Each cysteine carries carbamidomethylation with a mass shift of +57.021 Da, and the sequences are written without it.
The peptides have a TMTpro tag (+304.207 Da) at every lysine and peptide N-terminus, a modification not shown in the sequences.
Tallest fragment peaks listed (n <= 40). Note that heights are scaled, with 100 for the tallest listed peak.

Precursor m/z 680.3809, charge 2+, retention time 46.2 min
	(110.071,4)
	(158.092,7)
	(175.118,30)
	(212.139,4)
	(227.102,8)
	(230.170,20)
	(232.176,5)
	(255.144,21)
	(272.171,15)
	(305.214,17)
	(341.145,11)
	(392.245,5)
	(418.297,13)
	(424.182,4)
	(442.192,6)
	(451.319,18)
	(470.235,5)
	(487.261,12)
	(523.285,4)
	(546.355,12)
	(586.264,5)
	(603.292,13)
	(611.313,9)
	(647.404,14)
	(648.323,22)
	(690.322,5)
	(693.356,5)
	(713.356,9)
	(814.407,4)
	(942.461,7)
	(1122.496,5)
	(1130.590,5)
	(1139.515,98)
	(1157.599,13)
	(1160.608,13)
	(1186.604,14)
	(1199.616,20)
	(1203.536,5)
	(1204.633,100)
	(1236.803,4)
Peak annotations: 175.118: y(1)+ | 255.144: y(2)-NH3+ | 305.214: whole tag | 272.171: y(2)+ | 647.404: b(3)+ | 418.297: b(1)+ | 487.261: y(4)+ | 546.355: b(2)+ | 341.145: int. PEN | 713.356: y(6)+ | 158.092: y(1)-NH3+ | 942.461: y(8)+ | 442.192: int. TPEN | 470.235: y(4)-NH3+ | 814.407: y(7)+
Proposed peptide: IQTPENTPR (confidence 0.99)
Formula: C52[13C]7H99N15[15N]2O19
Calculated monoisotopic mass: 1358.7479 Da
Mass error: -0.5 ppm
Protein: Structural maintenance of chromosomes protein 4 (Smc4, Q8CG47)
Protein positions: 682-690
Order taken from the database: P4-E5, N6-T7

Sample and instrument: The specimen is from Mus musculus. The sample: material: chondrocytes; extract: total protein (unenriched); fraction: 10. Peptides were generated by digestion with trypsin. MS instrument: Orbitrap Fusion Lumos.